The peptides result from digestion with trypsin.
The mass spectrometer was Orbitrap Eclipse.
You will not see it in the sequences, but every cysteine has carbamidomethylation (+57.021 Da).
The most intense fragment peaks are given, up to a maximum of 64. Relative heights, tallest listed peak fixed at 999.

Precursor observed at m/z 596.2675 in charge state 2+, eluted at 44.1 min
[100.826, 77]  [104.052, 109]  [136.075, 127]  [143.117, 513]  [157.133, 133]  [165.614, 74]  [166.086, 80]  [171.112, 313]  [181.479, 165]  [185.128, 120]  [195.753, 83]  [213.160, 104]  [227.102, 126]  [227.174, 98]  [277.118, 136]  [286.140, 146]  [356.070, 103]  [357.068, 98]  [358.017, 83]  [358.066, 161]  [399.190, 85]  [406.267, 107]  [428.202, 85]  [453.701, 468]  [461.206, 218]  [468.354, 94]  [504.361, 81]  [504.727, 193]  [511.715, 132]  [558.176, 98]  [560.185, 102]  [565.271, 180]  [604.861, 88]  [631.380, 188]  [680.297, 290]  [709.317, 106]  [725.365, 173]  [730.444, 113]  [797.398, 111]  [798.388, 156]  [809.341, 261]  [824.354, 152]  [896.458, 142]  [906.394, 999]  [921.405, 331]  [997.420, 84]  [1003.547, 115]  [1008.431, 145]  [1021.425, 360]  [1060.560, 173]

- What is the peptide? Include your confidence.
  AVDPEDDFQR (99%)

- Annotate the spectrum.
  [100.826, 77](?)  [104.052, 109](?)  [136.075, 127](?)  [143.117, 513](a2)  [157.133, 133](?)  [165.614, 74](?)  [166.086, 80](?)  [171.112, 313](b2)  [181.479, 165](?)  [185.128, 120](?)  [195.753, 83](?)  [213.160, 104](?)  [227.102, 126](PE internal)  [227.174, 98](?)  [277.118, 136](?)  [286.140, 146](b3)  [356.070, 103](?)  [357.068, 98](?)  [358.017, 83](?)  [358.066, 161](?)  [399.190, 85](?)  [406.267, 107](?)  [428.202, 85](?)  [453.701, 468](y7(2+))  [461.206, 218](?)  [468.354, 94](?)  [504.361, 81](?)  [504.727, 193](?)  [511.715, 132](?)  [558.176, 98](?)  [560.185, 102](?)  [565.271, 180](y4)  [604.861, 88](?)  [631.380, 188](?)  [680.297, 290](y5)  [709.317, 106](?)  [725.365, 173](?)  [730.444, 113](?)  [797.398, 111](?)  [798.388, 156](?)  [809.341, 261](y6)  [824.354, 152](?)  [896.458, 142](?)  [906.394, 999](y7)  [921.405, 331](?)  [997.420, 84](?)  [1003.547, 115](?)  [1008.431, 145](?)  [1021.425, 360](y8)  [1060.560, 173](?)

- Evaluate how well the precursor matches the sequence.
  By calculation the m/z is 596.2675, which means an error of +0.1 ppm.